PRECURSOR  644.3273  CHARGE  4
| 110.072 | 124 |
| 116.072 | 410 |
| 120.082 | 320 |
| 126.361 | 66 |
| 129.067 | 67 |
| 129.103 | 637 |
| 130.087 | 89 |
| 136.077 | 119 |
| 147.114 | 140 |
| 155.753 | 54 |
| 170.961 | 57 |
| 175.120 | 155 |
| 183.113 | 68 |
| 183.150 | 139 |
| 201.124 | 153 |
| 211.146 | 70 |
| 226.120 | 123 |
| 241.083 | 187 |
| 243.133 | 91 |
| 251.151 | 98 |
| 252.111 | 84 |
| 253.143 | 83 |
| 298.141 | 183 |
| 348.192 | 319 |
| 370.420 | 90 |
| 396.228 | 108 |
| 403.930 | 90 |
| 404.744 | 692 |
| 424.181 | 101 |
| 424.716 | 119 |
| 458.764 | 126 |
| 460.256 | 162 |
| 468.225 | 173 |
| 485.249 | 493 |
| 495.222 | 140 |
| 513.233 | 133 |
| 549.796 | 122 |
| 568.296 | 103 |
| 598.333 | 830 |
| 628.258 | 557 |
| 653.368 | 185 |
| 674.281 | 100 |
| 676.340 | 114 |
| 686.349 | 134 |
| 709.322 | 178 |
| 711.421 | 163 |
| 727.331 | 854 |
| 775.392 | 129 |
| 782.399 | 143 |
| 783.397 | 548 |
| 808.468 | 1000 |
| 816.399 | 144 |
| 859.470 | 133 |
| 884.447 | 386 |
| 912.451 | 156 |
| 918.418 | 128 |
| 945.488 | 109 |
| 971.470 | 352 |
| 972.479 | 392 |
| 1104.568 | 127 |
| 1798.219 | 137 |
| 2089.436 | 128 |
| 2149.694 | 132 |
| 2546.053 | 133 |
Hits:
1) [Gln->pyro-Glu]-QDSKADVPQKADLEEEPLLHNSK	90%
Modifications: cyclisation to pyroglutamate on the N-terminus; Molecular formula: C110H176N30O41; Calculated monoisotopic mass: 2573.2609 Da; Precursor mass error: +7.4 ppm; Cleavages seen: 10 of 22; Species: Homo sapiens; Precursor neutral mass: 2573.280 Da
Interpreted peaks: 147.11: y1 +K; 348.19: y3 +NS; 485.25: y4 +H; 243.13: y4²⁺; 598.33: y5 +L; 711.42: y6 +L; 808.47: y7 +P; 404.74: y7²⁺; 783.40: y21³⁺; 513.23: b5; 628.26: b6 +D; 727.33: b7 +V; 129.10: y1-H2O; 130.09: y1-NH3; 468.23: y4-NH3; 396.23: y7-NH3²⁺; 460.26: y8-H2O²⁺; 424.18: b4-H2O; 495.22: b5-H2O; 709.32: b7-H2O; 183.15: internal PL-CO; 211.15: internal PL; 226.12: internal PQ; 251.15: internal LH; 252.11: internal HN; 653.37: internal PQKADL; 110.07: imm(H)

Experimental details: Organism(s): Homo sapiens. The protease here was trypsin. Fragmentation used: HCD.